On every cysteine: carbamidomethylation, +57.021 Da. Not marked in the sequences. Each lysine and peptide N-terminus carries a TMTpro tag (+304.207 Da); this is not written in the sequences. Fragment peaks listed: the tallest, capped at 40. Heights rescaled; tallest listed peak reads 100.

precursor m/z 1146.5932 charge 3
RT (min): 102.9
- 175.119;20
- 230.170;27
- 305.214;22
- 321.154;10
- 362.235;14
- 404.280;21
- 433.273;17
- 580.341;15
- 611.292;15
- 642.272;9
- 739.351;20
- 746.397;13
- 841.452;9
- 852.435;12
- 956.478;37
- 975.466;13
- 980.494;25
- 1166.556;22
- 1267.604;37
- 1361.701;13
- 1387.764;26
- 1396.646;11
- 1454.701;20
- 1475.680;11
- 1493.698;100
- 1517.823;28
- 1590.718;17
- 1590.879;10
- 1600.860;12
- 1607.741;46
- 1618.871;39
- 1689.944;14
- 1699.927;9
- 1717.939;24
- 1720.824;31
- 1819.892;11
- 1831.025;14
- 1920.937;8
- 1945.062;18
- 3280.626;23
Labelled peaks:
m/z 175.12: y1 +R
m/z 611.29: y4 +SWY
m/z 739.35: y5 +Q
m/z 852.44: y6 +I
m/z 980.49: y7 +Q
m/z 1166.56: y9 +GE
m/z 1267.60: y10 +T
m/z 1396.65: y11 +E
m/z 1493.70: y12 +P
m/z 1607.74: y13 +N
m/z 1720.82: y14 +I
m/z 1819.89: y15 +V
m/z 1920.94: y16 +T
m/z 362.24: b1 +G
m/z 433.27: b2 +A
m/z 580.34: b3 +F
m/z 841.45: b5 +NF
m/z 956.48: b6 +D
m/z 1517.82: b8 +KE
m/z 1618.87: b9 +T
m/z 1717.94: b10 +V
m/z 1831.03: b11 +I
m/z 1945.06: b12 +N
m/z 321.15: y2-NH3
m/z 1475.68: y12-H2O
m/z 1590.72: y13-NH3
m/z 1600.86: b9-H2O
m/z 1699.93: b10-H2O
m/z 1590.88: a9
m/z 1689.94: a10
m/z 642.27: int. PETGEQ
m/z 305.21: tag ion
Proposed peptide: GAFNFDKETVINPETGEQIQSWYR (confident)
Mods: only the fixed ones | Chemical formula: C143[13C]14H235N35[15N]4O47 | Calculated monoisotopic mass: 3436.7549 Da | Intensity explained: 82% | Residues the ladder does not order: N4-F5, K7-E8, G16-E17, S21-Y23

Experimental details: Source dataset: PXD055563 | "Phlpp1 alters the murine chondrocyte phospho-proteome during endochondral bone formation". Source species: Mus musculus. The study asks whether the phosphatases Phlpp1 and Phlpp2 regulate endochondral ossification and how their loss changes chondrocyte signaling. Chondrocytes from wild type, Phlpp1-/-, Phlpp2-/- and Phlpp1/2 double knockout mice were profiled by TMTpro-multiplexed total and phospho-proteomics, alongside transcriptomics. The sample: material: chondrocytes; extract: total protein (unenriched); fraction: 07. Digested with trypsin. Mass spectrometer used: Orbitrap Fusion Lumos.